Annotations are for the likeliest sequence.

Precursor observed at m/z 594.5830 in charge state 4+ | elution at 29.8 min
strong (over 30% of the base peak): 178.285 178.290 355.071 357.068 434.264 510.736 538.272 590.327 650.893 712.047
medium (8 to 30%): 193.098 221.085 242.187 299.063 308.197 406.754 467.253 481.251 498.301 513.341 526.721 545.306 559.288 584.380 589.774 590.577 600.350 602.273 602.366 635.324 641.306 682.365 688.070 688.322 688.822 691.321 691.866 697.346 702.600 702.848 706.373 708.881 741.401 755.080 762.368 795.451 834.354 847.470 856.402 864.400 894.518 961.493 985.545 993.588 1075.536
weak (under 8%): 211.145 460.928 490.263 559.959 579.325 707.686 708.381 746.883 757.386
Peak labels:
* 545.306 = y(5)
* 682.365 = y(6) +H
* 795.451 = y(7) +I
* 894.518 = y(8) +V
* 993.588 = y(9) +V
* 602.366 = y(11)++ +PI
* 650.893 = y(12)++ +P
* 434.264 = y(12)+++
* 712.047 = y(20)+++
* 242.187 = b(2) +LK
* 741.401 = b(7)
* 961.493 = b(9) +GY
* 481.251 = b(9)++
* 1075.536 = b(10) +N
* 538.272 = b(10)++
* 635.324 = b(12)++ +PP
* 691.866 = b(13)++ +I
* 847.470 = b(16)++ +VVI
* 590.327 = p-NH3++++
* 308.197 = internal PPI
* 590.577 = p-NH3++++ M+1
Best match: LKYAHAGGYNPPIVVIHGNQVK
Assignment confidence: very strong
Modifications: none | Elemental formula: C110H171N31O28 | Share of listed intensity explained: 42% | Bonds covered: 11 of 21 | Source protein: GTPase Der (der, P0A6P6) | Protein positions: 407-428 | Residues the ladder does not order: L1-K2, Y3-G7, G8-Y9, G18-K22

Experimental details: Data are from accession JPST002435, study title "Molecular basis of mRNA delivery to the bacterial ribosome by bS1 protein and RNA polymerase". Organism: Escherichia coli. Sample conditions: fraction: peptide SEC fraction 8. The proteins were cleaved with trypsin. Instrument = Orbitrap Fusion Lumos; fragmentation = HCD.